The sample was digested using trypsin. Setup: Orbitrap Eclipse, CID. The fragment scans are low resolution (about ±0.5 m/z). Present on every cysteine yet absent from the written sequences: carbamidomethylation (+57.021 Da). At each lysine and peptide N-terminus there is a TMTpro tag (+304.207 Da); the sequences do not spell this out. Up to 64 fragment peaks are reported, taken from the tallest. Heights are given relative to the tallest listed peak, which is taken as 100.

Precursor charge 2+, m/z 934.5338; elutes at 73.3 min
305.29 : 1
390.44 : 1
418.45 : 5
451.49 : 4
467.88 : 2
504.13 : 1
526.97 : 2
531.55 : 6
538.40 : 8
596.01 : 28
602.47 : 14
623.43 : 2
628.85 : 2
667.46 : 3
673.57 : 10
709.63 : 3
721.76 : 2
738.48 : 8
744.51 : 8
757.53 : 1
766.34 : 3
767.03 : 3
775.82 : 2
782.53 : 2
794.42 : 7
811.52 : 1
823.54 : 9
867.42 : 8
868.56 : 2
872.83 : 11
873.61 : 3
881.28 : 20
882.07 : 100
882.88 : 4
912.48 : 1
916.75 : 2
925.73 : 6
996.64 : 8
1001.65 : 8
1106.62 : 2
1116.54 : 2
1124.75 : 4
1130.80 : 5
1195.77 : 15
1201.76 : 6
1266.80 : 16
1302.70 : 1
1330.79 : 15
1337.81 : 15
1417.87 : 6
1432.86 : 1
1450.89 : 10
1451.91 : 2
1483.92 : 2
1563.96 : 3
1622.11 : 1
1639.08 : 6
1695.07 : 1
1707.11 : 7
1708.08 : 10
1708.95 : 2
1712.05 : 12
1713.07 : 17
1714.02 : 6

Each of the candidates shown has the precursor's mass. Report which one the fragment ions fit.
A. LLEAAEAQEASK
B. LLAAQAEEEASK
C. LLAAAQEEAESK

LLAAAQEEAESK, option C. b and y ions matched in the spectrum: 10 for A, 18 for B and 22 for C.

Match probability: 99%
Peak identities:
m/z 390.44: a_1
m/z 418.45: b_1
m/z 451.49: y_1
m/z 531.55: b_2
m/z 538.40: y_2
m/z 602.47: b_3
m/z 667.46: y_3
m/z 673.57: b_4
m/z 738.48: y_4
m/z 744.51: b_5
m/z 867.42: y_5
m/z 868.56: y_5 iso1
m/z 872.83: b_6
m/z 925.73: prec-18^2+
m/z 996.64: y_6
m/z 1001.65: b_7
m/z 1106.62: y_7-18
m/z 1124.75: y_7
m/z 1130.80: b_8
m/z 1195.77: y_8
m/z 1201.76: b_9
m/z 1266.80: y_9
m/z 1330.79: b_10
m/z 1337.81: y_10
m/z 1417.87: b_11
m/z 1432.86: y_11-18
m/z 1450.89: y_11
m/z 1451.91: y_11 iso1